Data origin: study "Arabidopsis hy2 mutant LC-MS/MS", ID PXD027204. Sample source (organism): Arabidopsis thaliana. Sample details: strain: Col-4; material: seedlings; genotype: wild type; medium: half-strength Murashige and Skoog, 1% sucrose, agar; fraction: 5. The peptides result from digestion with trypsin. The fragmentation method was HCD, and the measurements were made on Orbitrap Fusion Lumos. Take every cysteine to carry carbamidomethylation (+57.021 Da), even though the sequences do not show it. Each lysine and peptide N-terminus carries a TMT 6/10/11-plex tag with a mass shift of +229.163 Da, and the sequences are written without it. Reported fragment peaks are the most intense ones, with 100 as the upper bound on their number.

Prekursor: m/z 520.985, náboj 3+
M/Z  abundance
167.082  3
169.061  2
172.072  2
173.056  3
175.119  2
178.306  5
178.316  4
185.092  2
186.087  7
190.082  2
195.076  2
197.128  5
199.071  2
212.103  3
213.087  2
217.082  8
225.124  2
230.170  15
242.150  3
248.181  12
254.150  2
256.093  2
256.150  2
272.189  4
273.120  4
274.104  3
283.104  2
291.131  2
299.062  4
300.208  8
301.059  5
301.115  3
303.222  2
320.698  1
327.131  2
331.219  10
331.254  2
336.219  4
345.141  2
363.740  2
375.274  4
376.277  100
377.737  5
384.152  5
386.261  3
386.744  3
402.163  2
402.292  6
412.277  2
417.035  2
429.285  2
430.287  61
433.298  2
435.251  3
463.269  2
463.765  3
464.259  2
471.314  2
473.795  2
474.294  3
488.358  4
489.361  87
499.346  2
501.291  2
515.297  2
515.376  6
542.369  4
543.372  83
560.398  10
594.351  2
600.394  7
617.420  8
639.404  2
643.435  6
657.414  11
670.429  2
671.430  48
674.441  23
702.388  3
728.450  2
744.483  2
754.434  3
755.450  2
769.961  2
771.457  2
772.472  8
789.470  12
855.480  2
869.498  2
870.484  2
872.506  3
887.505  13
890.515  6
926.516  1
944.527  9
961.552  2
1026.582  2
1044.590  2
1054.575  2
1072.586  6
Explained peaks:
376.277	y1 +K
489.361	y2 +L
617.420	y3 +Q
674.441	y4 +G
789.470	y5 +D
890.515	y6 +T
331.219	b1 +T
430.287	b2 +V
543.372	b3 +L
671.430	b4 +Q
772.472	b5 +T
887.505	b6 +D
944.527	b7 +G
1072.586	b8 +Q
600.394	y3-NH3
657.414	y4-NH3
771.457	y5-H2O
872.506	y6-H2O
412.277	b2-H2O
755.450	b5-NH3
869.498	b6-H2O
870.484	b6-NH3
926.516	b7-H2O
1054.575	b8-H2O
303.222	a1
402.292	a2
515.376	a3
643.435	a4
744.483	a5
1044.590	a8
173.056	DG internal
186.087	GQ internal
199.071	TD-H2O internal
217.082	TD internal
242.150	LQ internal
256.093	TDG-H2O internal
274.104	TDG internal
301.115	DGQ internal
327.131	QTD-H2O internal
345.141	QTD internal
402.163	QTDG internal
230.170	cleaved tag
ID: TVLQTDGQLK
Certainty: 0.99
Lower-ranked matches: none
Calculated monoisotopic mass: 1559.9289 Da | Backbone bonds with an ion: 9 of 9 | Measured neutral mass: 1559.933 Da